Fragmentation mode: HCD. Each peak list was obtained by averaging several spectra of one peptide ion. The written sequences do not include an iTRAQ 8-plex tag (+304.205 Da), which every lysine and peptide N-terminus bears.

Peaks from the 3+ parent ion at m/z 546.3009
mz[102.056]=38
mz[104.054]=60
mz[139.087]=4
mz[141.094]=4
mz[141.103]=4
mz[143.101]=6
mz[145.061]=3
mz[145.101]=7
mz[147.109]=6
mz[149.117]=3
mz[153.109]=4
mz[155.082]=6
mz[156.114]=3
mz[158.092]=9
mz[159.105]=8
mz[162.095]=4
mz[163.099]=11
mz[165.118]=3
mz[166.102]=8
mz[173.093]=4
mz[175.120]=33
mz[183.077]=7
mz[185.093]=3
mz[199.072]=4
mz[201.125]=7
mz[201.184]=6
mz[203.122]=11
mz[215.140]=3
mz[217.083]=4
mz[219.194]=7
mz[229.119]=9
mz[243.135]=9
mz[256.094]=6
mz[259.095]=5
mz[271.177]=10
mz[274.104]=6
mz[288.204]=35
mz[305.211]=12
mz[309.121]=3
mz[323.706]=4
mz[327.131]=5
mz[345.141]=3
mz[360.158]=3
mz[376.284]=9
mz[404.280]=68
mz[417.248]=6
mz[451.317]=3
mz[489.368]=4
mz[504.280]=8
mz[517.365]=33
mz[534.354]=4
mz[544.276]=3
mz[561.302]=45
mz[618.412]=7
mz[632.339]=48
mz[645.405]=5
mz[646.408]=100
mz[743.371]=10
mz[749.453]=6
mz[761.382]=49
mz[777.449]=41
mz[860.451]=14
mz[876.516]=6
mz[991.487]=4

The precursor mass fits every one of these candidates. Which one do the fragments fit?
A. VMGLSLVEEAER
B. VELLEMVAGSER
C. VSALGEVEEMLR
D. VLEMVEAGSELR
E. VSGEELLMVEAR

VLEMVEAGSELR, listed as D. Totals of matched b and y ions: 2 for A, 4 for B, 3 for C, 14 for D and 2 for E.

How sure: almost certain
Explained peaks: y(1) +R 175.120; y(2) +L 288.204; y(3) +E 417.248; y(4) +S 504.280; y(5) +G 561.302; y(6) +A 632.339; y(7) +E 761.382; y(8) +V 860.451; y(9) +M 991.487; b(1) +V 404.280; b(2) +L 517.365; b(3) +E 646.408; b(4) +M 777.449; b(5) +V 876.516; y(1)-NH3 158.092; y(2)-NH3 271.177; y(5)-NH3 544.276; y(7)-H2O 743.371; a(1) 376.284; a(2) 489.368; a(3) 618.412; a(4) 749.453; int GS 145.061; int SE-H2O 199.072; int VE-CO 201.125; int LE-CO 215.140; int SE 217.083; int VE 229.119; int LE 243.135; int GSE-H2O 256.094; int GSE 274.104; int EAGS 345.141; int EMV 360.158; imm. E 102.056; imm. M 104.054; cleaved tag 305.211